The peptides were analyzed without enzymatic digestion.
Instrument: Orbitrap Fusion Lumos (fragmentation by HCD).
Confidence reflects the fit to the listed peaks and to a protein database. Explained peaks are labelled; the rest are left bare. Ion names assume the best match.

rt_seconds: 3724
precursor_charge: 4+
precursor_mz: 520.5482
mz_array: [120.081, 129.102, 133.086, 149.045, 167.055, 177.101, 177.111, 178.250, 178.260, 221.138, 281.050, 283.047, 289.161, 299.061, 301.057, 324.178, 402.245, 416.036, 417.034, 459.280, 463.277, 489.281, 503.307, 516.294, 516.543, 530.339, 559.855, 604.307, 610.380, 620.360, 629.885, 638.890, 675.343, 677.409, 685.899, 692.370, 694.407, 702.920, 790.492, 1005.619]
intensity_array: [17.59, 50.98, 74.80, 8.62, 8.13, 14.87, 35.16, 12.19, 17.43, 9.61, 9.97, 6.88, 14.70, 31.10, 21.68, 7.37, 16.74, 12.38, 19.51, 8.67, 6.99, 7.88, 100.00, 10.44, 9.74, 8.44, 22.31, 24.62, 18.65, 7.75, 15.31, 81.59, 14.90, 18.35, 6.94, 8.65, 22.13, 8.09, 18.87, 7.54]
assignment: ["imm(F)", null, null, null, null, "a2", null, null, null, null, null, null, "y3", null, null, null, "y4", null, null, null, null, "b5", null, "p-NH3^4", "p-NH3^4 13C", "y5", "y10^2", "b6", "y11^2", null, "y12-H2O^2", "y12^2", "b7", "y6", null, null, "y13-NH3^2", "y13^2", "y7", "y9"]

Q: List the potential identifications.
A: GFKGVDAQGTLSKIFKLGGR (confidence 0.99)

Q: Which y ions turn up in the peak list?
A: y3, y4, y5, y6, y7, y9, y10, y11, y12 and y13.

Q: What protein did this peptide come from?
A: Myelin basic protein (MBP, P02686), residues 274 to 293.

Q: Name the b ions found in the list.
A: b5, b6 and b7.